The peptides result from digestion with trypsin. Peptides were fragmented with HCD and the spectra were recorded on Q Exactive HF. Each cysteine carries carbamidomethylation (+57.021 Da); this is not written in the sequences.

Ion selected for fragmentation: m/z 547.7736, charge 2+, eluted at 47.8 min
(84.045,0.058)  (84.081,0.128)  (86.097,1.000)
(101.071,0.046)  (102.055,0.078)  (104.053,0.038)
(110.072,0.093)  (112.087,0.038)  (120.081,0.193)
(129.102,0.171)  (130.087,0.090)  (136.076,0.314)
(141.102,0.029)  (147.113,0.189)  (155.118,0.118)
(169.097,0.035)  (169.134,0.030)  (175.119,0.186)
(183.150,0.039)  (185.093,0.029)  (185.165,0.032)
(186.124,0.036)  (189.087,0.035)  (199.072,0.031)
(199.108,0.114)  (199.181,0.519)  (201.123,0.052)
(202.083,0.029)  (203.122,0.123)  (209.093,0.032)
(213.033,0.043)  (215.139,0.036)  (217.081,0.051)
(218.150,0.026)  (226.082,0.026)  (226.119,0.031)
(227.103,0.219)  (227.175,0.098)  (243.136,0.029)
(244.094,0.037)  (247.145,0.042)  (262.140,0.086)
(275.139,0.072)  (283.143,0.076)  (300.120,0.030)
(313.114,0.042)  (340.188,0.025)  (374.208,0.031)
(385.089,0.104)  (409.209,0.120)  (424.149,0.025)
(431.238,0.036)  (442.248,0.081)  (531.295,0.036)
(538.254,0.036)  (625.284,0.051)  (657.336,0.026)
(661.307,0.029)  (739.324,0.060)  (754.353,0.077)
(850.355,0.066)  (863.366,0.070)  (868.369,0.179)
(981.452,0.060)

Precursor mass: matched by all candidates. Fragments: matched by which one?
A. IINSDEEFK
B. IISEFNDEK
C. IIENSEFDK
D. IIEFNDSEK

IIENSEFDK, labeled C. b and y ions that find a matching peak: 4 for A, 4 for B, 9 for C and 5 for D.

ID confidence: high
Peak identities:
immonium E-H2O: 84.045
immonium K-NH3: 84.081
immonium L/I: 86.097
immonium E: 102.055
immonium F: 120.081
y1-H2O: 129.102
y1-NH3: 130.087
y1: 147.113
int SE-CO: 189.087
int SE-H2O: 199.072
a2: 199.181
int NS: 202.083
int IE-CO: 215.139
int SE: 217.081
int EN-H2O: 226.082
b2: 227.175
int IE: 243.136
int EN: 244.094
y2: 262.140
y3: 409.209
y4: 538.254
y5: 625.284
y6: 739.324
y7-H2O: 850.355
y7: 868.369
y8: 981.452